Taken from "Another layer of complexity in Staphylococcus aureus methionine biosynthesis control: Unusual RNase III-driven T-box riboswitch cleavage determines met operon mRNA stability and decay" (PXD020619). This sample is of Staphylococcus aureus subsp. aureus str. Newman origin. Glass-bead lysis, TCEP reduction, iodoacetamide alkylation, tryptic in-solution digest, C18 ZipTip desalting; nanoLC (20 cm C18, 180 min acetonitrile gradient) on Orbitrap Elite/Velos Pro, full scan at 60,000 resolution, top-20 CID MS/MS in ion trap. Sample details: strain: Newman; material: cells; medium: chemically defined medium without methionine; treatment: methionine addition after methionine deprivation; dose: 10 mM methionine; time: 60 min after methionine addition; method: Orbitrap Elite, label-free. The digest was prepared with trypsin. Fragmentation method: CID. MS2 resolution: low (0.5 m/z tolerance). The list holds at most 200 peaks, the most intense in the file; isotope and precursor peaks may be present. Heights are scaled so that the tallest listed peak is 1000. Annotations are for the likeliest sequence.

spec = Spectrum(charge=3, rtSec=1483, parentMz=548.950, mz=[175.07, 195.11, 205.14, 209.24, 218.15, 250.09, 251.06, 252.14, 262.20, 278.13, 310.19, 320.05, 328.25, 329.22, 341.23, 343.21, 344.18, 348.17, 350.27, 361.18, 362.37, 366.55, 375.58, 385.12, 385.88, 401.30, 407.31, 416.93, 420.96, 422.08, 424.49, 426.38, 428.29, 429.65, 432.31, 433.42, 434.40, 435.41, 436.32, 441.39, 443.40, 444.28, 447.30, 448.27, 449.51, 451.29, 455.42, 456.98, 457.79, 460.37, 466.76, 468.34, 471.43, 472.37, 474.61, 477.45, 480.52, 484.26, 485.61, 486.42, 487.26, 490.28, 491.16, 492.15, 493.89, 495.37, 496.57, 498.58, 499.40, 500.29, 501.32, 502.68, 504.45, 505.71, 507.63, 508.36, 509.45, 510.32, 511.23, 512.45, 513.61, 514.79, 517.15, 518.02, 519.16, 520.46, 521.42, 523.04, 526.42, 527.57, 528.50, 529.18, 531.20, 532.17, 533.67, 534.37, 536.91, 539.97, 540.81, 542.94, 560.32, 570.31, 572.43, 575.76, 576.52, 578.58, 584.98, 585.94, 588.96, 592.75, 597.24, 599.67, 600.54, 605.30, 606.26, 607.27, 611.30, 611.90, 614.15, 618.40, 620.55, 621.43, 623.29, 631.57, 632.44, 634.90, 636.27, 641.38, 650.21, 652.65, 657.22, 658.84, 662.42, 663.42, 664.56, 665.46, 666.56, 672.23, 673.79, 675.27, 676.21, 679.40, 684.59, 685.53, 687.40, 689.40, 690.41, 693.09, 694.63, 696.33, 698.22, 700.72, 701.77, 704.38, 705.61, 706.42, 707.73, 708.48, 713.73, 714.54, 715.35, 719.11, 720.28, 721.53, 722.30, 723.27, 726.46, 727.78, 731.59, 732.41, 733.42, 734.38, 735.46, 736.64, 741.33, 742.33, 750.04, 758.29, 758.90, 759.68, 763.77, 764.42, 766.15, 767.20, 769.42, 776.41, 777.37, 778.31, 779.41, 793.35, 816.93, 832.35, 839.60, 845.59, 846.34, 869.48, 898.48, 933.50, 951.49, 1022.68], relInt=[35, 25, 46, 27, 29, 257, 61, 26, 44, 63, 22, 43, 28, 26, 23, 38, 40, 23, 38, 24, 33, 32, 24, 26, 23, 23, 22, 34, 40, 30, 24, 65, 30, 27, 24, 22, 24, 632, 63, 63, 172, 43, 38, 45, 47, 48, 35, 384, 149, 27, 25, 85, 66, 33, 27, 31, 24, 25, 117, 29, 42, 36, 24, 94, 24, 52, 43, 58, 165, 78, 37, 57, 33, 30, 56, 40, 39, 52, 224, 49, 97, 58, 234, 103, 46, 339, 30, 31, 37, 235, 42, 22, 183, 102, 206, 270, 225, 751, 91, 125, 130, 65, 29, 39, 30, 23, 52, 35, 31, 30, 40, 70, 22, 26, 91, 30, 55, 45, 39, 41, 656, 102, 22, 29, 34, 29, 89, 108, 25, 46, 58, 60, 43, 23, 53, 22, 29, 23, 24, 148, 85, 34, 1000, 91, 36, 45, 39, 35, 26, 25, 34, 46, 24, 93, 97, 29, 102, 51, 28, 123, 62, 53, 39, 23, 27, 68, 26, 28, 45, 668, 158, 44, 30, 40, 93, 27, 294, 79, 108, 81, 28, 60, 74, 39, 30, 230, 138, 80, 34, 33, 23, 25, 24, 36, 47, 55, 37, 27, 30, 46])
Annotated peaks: y2 +AK = 218.15, y5 +ITQ = 560.32, y6 +D = 675.27, y7 +G = 732.41, y8 +H = 869.48, y8^2 = 435.41, y9^2 +L = 492.15, y10^2 +G = 520.46, y12^2 +AE = 620.55, y13^2 +K = 684.59, b2 +(cam)-GY = 278.13, b5 +KAE = 606.26, b7 +GL = 776.41, b9^2 +HG = 485.61, b13^2 = 714.54, b14^2 +A = 750.04, b10-H2O^2 = 534.37, b12-H2O^2 = 641.38, a2 = 250.09, b8^2 or y13^3 = 456.98, y14^3 or y10-H2O^2 = 511.23, b5 isotope = 607.27, y6 isotope = 676.21, y7 isotope = 733.42, b7 isotope = 777.37
Suggested sequence: (cam)-GYKAEGLHGDITQAK
Estimated confidence: 0.75
Lower-ranked matches: none found
Measured neutral mass: 1643.828 Da